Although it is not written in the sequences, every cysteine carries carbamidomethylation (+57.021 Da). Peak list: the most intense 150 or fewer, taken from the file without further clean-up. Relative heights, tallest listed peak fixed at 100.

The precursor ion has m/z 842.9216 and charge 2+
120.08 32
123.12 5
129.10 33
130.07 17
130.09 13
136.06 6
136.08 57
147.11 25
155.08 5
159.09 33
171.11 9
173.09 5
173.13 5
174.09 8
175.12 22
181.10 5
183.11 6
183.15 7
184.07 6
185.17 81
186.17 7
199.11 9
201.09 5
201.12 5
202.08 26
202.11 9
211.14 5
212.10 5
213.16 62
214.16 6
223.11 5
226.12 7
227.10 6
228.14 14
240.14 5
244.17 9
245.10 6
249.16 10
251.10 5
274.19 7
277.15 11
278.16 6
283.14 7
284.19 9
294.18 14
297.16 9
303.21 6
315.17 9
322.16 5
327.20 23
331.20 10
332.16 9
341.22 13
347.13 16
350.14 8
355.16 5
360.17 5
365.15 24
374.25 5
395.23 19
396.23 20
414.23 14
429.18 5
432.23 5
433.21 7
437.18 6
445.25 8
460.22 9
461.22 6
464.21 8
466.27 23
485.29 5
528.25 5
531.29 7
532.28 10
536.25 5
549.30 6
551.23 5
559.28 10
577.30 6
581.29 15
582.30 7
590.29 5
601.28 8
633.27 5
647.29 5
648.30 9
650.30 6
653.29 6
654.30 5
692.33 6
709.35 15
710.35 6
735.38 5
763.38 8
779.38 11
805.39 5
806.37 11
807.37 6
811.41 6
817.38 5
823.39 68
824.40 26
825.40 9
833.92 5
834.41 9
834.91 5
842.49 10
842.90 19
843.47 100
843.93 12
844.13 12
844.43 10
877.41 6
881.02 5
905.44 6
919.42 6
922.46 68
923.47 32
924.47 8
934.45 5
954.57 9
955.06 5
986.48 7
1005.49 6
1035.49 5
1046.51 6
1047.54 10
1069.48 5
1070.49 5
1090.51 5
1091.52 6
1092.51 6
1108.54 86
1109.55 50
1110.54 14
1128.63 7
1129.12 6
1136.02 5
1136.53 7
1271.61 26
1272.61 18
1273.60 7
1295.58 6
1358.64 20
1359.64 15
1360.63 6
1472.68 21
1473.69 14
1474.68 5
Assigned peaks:
ion	m/z
F immonium	120.08
y1-H2O	129.10
y1-NH3	130.09
Y immonium	136.08
y1	147.11
internal-AT-H2O	155.08
W immonium	159.09
internal-AT	173.09
internal-NS-CO	174.09
internal-NS-H2O	184.07
a2	185.17
a2 M+1	186.17
internal-NS	202.08
b2	213.16
b2 M+1	214.16
internal-SY-CO	223.11
internal-LN	228.14
internal-SY	251.10
y2-NH3	277.15
y2	294.18
internal-LNS-H2O	297.16
internal-LNS	315.17
b3	327.20
internal-NSY-H2O	347.13
internal-NSY	365.15
y3	395.23
b4-H2O	396.23
b4	414.23
internal-NQDA	429.18
internal-SYW	437.18
y4	466.27
internal-WVNQ	528.25
internal-SYWV	536.25
a5	549.30
internal-NSYW	551.23
b5-H2O	559.28
b5	577.30
y5	581.29
y5 M+1	582.30
y6-NH3	692.33
y6	709.35
y6 M+1	710.35
b6	763.38
y7-H2O	805.39
y7-NH3	806.37
y7-NH3 M+1	807.37
y7	823.39
y7 M+1	824.40
y7 M+2	825.40
prec-H2O(2+)	833.92
prec-NH3(2+)	834.41
prec-NH3(2+) M+1	834.91
y8-NH3	905.44
y8	922.46
y8 M+1	923.47
y8 M+2	924.47
y9-NH3	1091.52
y9	1108.54
y9 M+1	1109.55
y9 M+2	1110.54
y10	1271.61
y10 M+1	1272.61
y11	1358.64
y11 M+1	1359.64
y12	1472.68
y12 M+1	1473.69
Rank 1: VLNSYWVNQDATFK 99%
Calculated monoisotopic mass: 1683.8257 Da; Mass error: +1.8 ppm; Explained intensity: 64%; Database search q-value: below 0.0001; Precursor neutral mass: 1683.829 Da

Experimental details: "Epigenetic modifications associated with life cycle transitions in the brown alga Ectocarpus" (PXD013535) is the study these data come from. Sample species: Ectocarpus siliculosus. Conditions of this sample: strain: Ec32; material: histones from isolated nuclei; extract: acid-extracted histones, SDS-PAGE gel band, protease digest. The protein sample was treated with trypsin for digestion. Acquisition details: instrument Q Exactive HF-X, fragmentation HCD.